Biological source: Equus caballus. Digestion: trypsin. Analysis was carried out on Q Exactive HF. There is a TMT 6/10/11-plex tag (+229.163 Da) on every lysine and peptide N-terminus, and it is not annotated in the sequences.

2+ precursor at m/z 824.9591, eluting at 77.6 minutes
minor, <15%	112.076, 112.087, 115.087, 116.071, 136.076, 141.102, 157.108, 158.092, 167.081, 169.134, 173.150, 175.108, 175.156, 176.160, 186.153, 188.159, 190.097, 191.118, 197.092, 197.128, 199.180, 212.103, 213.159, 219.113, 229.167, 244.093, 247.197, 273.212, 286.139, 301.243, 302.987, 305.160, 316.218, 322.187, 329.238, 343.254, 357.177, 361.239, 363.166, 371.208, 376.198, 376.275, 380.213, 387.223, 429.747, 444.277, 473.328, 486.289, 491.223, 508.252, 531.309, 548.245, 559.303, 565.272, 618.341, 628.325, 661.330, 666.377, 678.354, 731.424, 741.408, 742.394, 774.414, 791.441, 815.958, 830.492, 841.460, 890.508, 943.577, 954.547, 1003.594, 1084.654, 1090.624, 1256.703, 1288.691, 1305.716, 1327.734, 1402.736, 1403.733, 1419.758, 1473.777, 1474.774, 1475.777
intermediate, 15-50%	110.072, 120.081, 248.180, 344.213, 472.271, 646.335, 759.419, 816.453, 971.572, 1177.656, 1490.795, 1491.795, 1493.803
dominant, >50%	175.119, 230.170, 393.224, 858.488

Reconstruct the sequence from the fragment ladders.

Charge 2+ and m/z 824.9591 put the neutral mass of the precursor at 1647.904 Da.

y ladder from the C-terminus, baseline water + proton = 19.018:
y1 175.119: +156.101 = R
y2 322.187: +147.068 = F
y3 393.224: +71.037 = A
y4 508.252: +115.028 = D
y5 565.272: +57.020 = G
y6 678.354: +113.082 = L/I
y7 791.441: +113.087 = L/I
y8 890.508: +99.067 = V
y9 1003.594: +113.086 = L/I
y10 1090.624: +87.030 = S
y11 1177.656: +87.032 = S
y12 1305.716: +128.060 = Q
From the last y ion to the whole peptide (MH+): 343.19 = N with the terminal +229.16

The b ions, taken from the N-terminus, build up from a proton (1.007):
b1 344.213: +343.206 = N with the terminal +229.16
b2 472.271: +128.058 = Q
b3 559.303: +87.032 = S
b4 646.335: +87.032 = S
b5 759.419: +113.084 = L/I
b6 858.488: +99.069 = V
b7 971.572: +113.084 = L/I
b8 1084.654: +113.082 = L/I
b10 1256.703: +172.049 = possibly D + G
b11 1327.734: +71.031 = A
Last b ion to MH+ minus water: 303.17 = possibly F + R

The assignment is NQSSLVLIGDAFR, and calculation gives its mass as 1647.915 Da. The steps do not tell L from I, so the letters chosen there are not shown by the ladders.

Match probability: 0.99
Ion assignments: imm R-17 (112.087), imm F (120.081), y(1)-18 (157.108), y(1)-17 (158.092), y(1) (175.119), internal-AF-28 (191.118), internal-LV (213.159), internal-AF (219.113), cleaved tag (230.170), internal-GDA (244.093), internal-IGD (286.139), y(2)-17 (305.160), a(1) (316.218), y(2) (322.187), b(1) (344.213), internal-IGDA (357.177), y(3)-17 (376.198), internal-SSLV (387.223), y(3) (393.224), a(2) (444.277), b(2) (472.271), y(4)-17 (491.223), y(4) (508.252), a(3) (531.309), y(5)-17 (548.245), b(3) (559.303), y(5) (565.272), a(4) (618.341), b(4)-18 (628.325), b(4) (646.335), y(6)-17 (661.330), y(6) (678.354), a(5) (731.424), b(5)-18 (741.408), b(5)-17 (742.394), b(5) (759.419), y(7)-17 (774.414), y(7) (791.441), precursor-18^2 (815.958), precursor-17^2 (816.453), a(6) (830.492), b(6)-17 (841.460), b(6) (858.488), y(8) (890.508), a(7) (943.577), b(7)-17 (954.547), b(7) (971.572), y(9) (1003.594), b(8) (1084.654), y(10) (1090.624), y(11) (1177.656), b(10) (1256.703), y(12)-17 (1288.691), y(12) (1305.716), b(11) (1327.734)